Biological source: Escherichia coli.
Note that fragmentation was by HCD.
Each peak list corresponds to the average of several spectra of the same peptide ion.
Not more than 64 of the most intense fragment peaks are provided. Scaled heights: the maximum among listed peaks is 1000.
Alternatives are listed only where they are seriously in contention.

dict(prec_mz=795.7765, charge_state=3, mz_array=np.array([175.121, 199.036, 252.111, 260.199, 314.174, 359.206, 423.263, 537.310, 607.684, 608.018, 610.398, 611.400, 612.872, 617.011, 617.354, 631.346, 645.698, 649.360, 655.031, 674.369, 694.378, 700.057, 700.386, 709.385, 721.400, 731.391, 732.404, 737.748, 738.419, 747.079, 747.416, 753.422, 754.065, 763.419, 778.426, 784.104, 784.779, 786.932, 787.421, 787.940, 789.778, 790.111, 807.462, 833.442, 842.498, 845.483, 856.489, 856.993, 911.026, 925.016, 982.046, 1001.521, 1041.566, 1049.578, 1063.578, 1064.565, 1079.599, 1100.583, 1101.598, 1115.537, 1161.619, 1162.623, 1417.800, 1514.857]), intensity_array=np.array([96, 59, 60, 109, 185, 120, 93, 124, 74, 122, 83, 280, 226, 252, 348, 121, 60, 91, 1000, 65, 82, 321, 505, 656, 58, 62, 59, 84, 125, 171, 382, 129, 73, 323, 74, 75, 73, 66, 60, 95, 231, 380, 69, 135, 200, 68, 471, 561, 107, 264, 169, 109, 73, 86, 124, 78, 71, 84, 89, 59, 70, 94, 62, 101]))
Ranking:
1. ARGVNVVLTTGRPYAGVHNYLK (confidence 0.99)
Molecular formula: C107H173N33O29
Theoretical neutral mass: 2384.3077 Da
Protein match: Sugar phosphatase YidA (yidA, P0A8Y5)
Position in protein: 34-55
Species: Escherichia coli
Stretches of unproven order: A1-R2, G3-V7, L8-T9, T10-R12, Y14-A15, G16-V17, L21-K22
Peak annotations: {"y2": 260.199, "y3": 423.263, "y4": 537.310, "y5": 674.369, "y9": 1064.565, "y10": 1161.619, "y13(2+)": 738.419, "y15(2+)": 845.483, "y20(2+)": 1079.599, "b12(2+)": 612.872, "b15(2+)": 778.426, "b17(2+)": 856.489, "b18(2+)": 925.016, "b19(2+)": 982.046, "b20(2+)": 1063.578, "parent-H2O(3+)": 789.778, "parent-NH3(3+)": 790.111, "b17(2+) 13C": 856.993, "y10 13C": 1162.623}